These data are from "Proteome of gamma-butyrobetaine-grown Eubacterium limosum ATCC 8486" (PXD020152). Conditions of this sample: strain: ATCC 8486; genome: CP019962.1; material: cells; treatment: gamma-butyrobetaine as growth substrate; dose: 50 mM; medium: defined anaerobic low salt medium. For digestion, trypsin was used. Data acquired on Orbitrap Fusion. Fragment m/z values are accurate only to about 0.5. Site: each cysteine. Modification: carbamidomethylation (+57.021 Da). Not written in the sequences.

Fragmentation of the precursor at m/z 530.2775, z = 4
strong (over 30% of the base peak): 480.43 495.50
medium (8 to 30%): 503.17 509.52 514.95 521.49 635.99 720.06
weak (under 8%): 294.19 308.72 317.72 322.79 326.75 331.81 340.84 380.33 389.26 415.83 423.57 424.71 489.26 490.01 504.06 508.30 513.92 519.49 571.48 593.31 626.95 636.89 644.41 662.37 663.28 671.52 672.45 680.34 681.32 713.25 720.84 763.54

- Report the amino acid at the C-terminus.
  Lysine, i.e. K.

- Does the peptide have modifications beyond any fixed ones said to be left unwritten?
  The answer is no.

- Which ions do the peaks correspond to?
  b8++ 389.26, b9++ 424.71, y12+++ or b10-H2O++ 480.43, y13+++ 509.52, y9++ 571.48, y10++ 635.99, y11++ 671.52, y12++ or b14++ 720.06

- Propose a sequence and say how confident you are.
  {"ALHGLTSPAEFNVTKEEFK": "99%"}

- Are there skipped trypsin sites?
  1; cleavage was missed after K15.

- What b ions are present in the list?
  b8 and b9.

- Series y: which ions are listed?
  y9, y10, y11 and y13.